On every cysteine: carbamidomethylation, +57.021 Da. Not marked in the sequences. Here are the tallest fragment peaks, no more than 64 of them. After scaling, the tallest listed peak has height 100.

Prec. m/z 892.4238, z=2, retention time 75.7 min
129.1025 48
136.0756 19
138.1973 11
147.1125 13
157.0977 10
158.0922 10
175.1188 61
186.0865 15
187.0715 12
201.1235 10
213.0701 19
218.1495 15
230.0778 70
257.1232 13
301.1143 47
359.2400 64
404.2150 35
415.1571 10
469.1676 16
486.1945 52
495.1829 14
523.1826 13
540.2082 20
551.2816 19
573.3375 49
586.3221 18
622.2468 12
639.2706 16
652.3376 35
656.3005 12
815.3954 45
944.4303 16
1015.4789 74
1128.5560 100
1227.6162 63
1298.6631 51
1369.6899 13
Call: NDANAAVLAEYTFGEAK (confidence 0.90)
Mods: none
Formula: C78H118N20O28
Precursor mass error: -5.3 ppm
Bonds covered: 14 of 16
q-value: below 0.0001
Precursor neutral mass: 1782.833 Da
Matched peaks:
129.1025 y1-H2O
136.0756 Y immonium
147.1125 y1
158.0922 int. AN-CO
186.0865 int. AN
187.0715 int. DA
201.1235 y2-NH3
218.1495 y2
230.0778 b2
257.1232 int. ANA
301.1143 b3
404.2150 y4
415.1571 b4
469.1676 b5-NH3
486.1945 b5
540.2082 b6-NH3
551.2816 y5
639.2706 b7-NH3
652.3376 y6
656.3005 b7
815.3954 y7
944.4303 y8
1015.4789 y9
1128.5560 y10
1227.6162 y11
1298.6631 y12
1369.6899 y13

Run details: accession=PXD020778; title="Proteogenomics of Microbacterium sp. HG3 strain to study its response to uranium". The sample material stems from Microbacterium sp. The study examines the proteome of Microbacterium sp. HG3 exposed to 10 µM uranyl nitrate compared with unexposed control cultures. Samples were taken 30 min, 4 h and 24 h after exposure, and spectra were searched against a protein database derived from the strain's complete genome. Digest: trypsin. Data acquired on Q Exactive HF.